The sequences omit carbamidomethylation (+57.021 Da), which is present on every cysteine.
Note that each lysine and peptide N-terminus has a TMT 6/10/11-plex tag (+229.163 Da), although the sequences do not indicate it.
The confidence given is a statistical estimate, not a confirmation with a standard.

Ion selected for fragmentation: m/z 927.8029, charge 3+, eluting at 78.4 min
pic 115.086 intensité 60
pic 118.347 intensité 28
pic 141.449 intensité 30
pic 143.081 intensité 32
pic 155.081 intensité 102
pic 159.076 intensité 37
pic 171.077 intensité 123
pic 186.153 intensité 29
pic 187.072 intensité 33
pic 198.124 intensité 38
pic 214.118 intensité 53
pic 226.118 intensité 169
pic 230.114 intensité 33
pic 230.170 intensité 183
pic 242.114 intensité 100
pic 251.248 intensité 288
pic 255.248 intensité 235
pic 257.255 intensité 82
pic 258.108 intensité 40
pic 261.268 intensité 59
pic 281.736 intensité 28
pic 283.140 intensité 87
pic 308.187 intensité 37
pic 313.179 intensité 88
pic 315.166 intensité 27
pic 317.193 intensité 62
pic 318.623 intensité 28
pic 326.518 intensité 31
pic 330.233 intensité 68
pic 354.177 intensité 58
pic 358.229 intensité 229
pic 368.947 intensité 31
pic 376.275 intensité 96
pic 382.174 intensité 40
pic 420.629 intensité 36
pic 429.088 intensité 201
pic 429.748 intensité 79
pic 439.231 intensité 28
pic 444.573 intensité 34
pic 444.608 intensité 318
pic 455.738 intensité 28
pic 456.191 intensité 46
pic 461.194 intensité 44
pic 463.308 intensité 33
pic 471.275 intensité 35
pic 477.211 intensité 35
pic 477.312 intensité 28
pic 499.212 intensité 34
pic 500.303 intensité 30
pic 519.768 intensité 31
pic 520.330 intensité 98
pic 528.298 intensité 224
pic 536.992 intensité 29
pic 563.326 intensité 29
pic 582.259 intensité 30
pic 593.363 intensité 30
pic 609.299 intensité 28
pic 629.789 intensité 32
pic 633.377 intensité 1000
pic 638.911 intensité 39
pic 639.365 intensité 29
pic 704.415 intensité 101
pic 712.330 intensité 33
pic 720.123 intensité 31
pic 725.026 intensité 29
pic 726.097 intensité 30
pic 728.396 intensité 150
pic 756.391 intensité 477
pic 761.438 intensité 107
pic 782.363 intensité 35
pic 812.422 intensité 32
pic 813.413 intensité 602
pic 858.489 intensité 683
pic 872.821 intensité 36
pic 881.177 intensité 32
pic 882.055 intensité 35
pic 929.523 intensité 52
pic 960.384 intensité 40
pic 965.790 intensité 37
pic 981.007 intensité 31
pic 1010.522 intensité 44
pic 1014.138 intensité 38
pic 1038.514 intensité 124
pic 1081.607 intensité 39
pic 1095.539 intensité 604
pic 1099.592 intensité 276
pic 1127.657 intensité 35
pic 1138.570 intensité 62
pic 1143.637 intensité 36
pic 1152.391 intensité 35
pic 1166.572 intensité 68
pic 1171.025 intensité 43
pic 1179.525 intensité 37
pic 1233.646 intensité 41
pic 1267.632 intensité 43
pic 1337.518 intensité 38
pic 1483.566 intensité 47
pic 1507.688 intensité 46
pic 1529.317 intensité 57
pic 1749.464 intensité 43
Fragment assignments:
| m/z | ion |
|---|---|
| 376.275 | y1+ +K |
| 463.308 | y2+ +S |
| 520.330 | y3+ +G |
| 633.377 | y4+ +P[+15.9949] |
| 317.193 | y4++ |
| 704.415 | y5+ +A |
| 761.438 | y6+ +G |
| 858.489 | y7+ +P |
| 429.748 | y7++ |
| 929.523 | y8+ +A |
| 1099.592 | y10+ +P[+15.9949]G |
| 358.229 | b2+ +GA |
| 471.275 | b3+ +P[+15.9949] |
| 528.298 | b4+ +G |
| 756.391 | b6+ +PM |
| 813.413 | b7+ +G |
| 1038.514 | b9+ +PQ |
| 1095.539 | b10+ +G |
| 1166.572 | b11+ +A |
| 1267.632 | b12+ +T |
| 308.187 | y4-H2O++ |
| 330.233 | a2+ |
| 500.303 | a4+ |
| 728.396 | a6+ |
| 1010.522 | a9+ |
| 143.081 | int(P[+15.9949]G-CO) |
| 155.081 | int(GP) |
| 159.076 | int(TG) |
| 171.077 | int(P[+15.9949]G) |
| 187.072 | int(GE) |
| 198.124 | int(PQ-CO) |
| 226.118 | int(PQ) |
| 230.114 | int(GAT) |
| 242.114 | int(AP[+15.9949]G) |
| 258.108 | int(GEA) |
| 283.140 | int(GPQ) |
| 354.177 | int(PQGA) |
| 456.191 | int(P[+15.9949]GPMG) |
| 230.170 | cleaved tag |
Putative IDs:
#1 GAP[+15.9949]GPMGPQGATGEAGTP[+15.9949]GAPGAP[+15.9949]GSK (75%)
Observed mass: 2780.387 Da

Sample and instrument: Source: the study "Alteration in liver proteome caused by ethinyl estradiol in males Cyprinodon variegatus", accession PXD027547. Species of origin: Cyprinodon variegatus. Protease: trypsin. Data were collected on LTQ Orbitrap Elite.